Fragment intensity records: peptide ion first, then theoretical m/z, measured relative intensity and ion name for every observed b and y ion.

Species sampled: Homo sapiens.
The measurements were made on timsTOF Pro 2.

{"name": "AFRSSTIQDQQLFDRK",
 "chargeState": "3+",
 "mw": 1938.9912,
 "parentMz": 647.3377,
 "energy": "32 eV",
 "peakList": [[418.241, 918, "y3"], [446.238, 884, "b8(2+)"], [467.759, 667, "y7(2+)"], [503.751, 510, "b9(2+)"], [549.278, 538, "b5"], [565.309, 952, "y4"], [589.302, 816, "y9(2+)"], [650.326, 701, "b6"], [678.393, 564, "y5"], [763.410, 816, "b7"], [783.400, 1000, "y13(2+)"], [806.452, 388, "y6"], [819.400, 680, "b14(2+)"], [891.468, 687, "b8"], [934.510, 204, "y7"], [934.984, 837, "y15(2+)"], [1006.495, 612, "b9"], [1049.537, 578, "y8"], [1134.554, 456, "b10"]]}

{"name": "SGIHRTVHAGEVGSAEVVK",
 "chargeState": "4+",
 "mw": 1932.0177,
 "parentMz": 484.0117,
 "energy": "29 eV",
 "peakList": [[246.181, 211, "y2"], [276.156, 313, "b5(2+)"], [316.684, 320, "y6(2+)"], [376.214, 368, "b7(2+)"], [394.729, 238, "y8(2+)"], [395.204, 188, "b4"], [444.744, 405, "b8(2+)"], [459.251, 412, "y9(2+)"], [474.292, 739, "y4"], [480.262, 1000, "b9(2+)"], [487.761, 474, "y10(2+)"], [508.773, 755, "b10(2+)"], [545.329, 259, "y5"], [551.305, 238, "b5"], [573.294, 911, "b11(2+)"], [622.828, 302, "b12(2+)"], [632.361, 275, "y6"], [651.339, 327, "b13(2+)"], [652.353, 220, "b6"], [689.383, 437, "y7"], [691.867, 275, "y14(2+)"], [694.855, 185, "b14(2+)"], [730.374, 60, "b15(2+)"], [751.421, 487, "b7"], [788.451, 156, "y8"], [794.895, 25, "b16(2+)"], [838.447, 243, "y16(2+)"], [888.480, 165, "b8"], [959.517, 57, "b9"], [974.515, 172, "y10"], [1016.538, 174, "b10"], [1045.552, 192, "y11"]]}

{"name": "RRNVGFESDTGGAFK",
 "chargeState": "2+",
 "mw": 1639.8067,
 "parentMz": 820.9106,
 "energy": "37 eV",
 "peakList": [[580.309, 1000, "y6"], [695.336, 571, "y7"], [730.411, 821, "b6"], [782.368, 464, "y8"], [859.453, 655, "b7"], [1061.512, 488, "b9"]]}

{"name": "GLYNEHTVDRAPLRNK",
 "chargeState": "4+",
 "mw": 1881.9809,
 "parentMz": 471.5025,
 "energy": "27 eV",
 "peakList": [[314.200, 840, "y5(2+)"], [427.770, 1000, "y7(2+)"], [515.235, 260, "b9(2+)"], [530.341, 312, "y4"], [534.817, 641, "y9(2+)"], [585.341, 636, "y10(2+)"], [593.286, 537, "b10(2+)"], [627.394, 234, "y5"], [653.871, 312, "y11(2+)"], [698.431, 151, "y6"], [718.392, 914, "y12(2+)"], [775.413, 463, "y13(2+)"], [854.532, 307, "y7"], [913.487, 294, "y15(2+)"]]}

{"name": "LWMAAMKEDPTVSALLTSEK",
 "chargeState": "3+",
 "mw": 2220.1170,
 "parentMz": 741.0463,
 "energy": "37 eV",
 "peakList": [[300.171, 409, "b2"], [431.211, 240, "b3"], [464.235, 519, "y4"], [474.274, 558, "y9(2+)"], [502.248, 317, "b4"], [573.285, 447, "b5"], [573.324, 928, "y11(2+)"], [577.319, 692, "y5"], [587.275, 481, "b10(2+)"], [690.403, 591, "y6"], [704.326, 601, "b6"], [759.406, 471, "y14(2+)"], [761.440, 1000, "y7"], [766.368, 495, "b14(2+)"], [824.927, 567, "y15(2+)"], [832.421, 332, "b7"], [848.472, 365, "y8"], [860.445, 452, "y16(2+)"], [895.964, 394, "y17(2+)"], [947.541, 356, "y9"], [961.463, 226, "b8"], [961.484, 524, "y18(2+)"], [1048.589, 399, "y10"], [1054.524, 495, "y19(2+)"], [1076.490, 250, "b9"], [1145.641, 226, "y11"], [1260.668, 188, "y12"], [1274.591, 438, "b11"], [1389.711, 423, "y13"]]}

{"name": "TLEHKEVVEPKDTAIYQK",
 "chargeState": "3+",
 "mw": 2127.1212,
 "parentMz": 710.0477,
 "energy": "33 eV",
 "peakList": [[215.139, 490, "b2"], [276.163, 452, "y4(2+)"], [419.227, 758, "b7(2+)"], [468.761, 1000, "b8(2+)"], [481.241, 873, "b4"], [532.293, 815, "y9(2+)"], [533.282, 879, "b9(2+)"], [609.336, 357, "b5"], [622.356, 388, "y5"], [646.348, 854, "y11(2+)"], [723.404, 255, "y6"], [738.378, 561, "b6"], [760.404, 745, "y13(2+)"], [789.412, 796, "b14(2+)"], [824.451, 280, "y14(2+)"], [838.430, 446, "y7"], [845.954, 930, "b15(2+)"], [892.981, 656, "y15(2+)"], [927.486, 357, "b16(2+)"], [936.515, 64, "b8"], [957.502, 554, "y16(2+)"], [966.525, 465, "y8"], [991.515, 624, "b17(2+)"], [1065.557, 306, "b9"]]}

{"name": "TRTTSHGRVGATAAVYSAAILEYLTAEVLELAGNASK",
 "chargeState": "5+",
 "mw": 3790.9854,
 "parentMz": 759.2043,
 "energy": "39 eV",
 "peakList": [[419.225, 519, "y4"], [476.246, 1000, "y5"], [547.283, 500, "y6"], [648.842, 538, "b13(2+)"], [660.367, 953, "y7"], [684.342, 584, "b6"], [684.361, 607, "b14(2+)"], [733.895, 565, "b15(2+)"], [789.410, 622, "y8"], [815.426, 598, "b16(2+)"], [858.942, 318, "b17(2+)"], [894.461, 229, "b18(2+)"], [902.494, 313, "y9"], [929.980, 649, "b19(2+)"], [986.522, 383, "b20(2+)"], [1001.563, 430, "y10"], [1043.064, 556, "b21(2+)"], [1107.585, 435, "b22(2+)"], [1130.605, 304, "y11"], [1189.117, 257, "b23(2+)"], [1201.642, 276, "y12"], [1245.659, 439, "b24(2+)"], [1296.677, 351, "b13"], [1302.690, 266, "y13"], [1331.701, 323, "b26(2+)"], [1396.222, 393, "b27(2+)"]]}

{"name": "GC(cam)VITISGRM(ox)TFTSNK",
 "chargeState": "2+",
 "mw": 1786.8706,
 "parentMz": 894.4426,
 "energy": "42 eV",
 "peakList": [[261.156, 1000, "y2"], [317.128, 603, "b3"], [531.260, 848, "b5"], [644.344, 689, "b6"], [788.397, 497, "b8"], [944.498, 450, "b9"], [1057.510, 371, "y9"], [1091.534, 132, "b10"], [1144.542, 364, "y10"], [1257.626, 60, "y11"], [1358.673, 278, "y12"]]}

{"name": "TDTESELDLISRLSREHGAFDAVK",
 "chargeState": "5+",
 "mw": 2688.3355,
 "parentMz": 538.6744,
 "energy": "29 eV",
 "peakList": [[447.172, 726, "b4"], [579.314, 844, "y5"], [650.351, 422, "y6"], [663.247, 393, "b6"], [680.833, 696, "b12(2+)"], [707.372, 652, "y7"], [743.400, 1000, "y13(2+)"], [891.358, 474, "b8"], [957.513, 778, "y17(2+)"], [1294.651, 459, "y23(2+)"]]}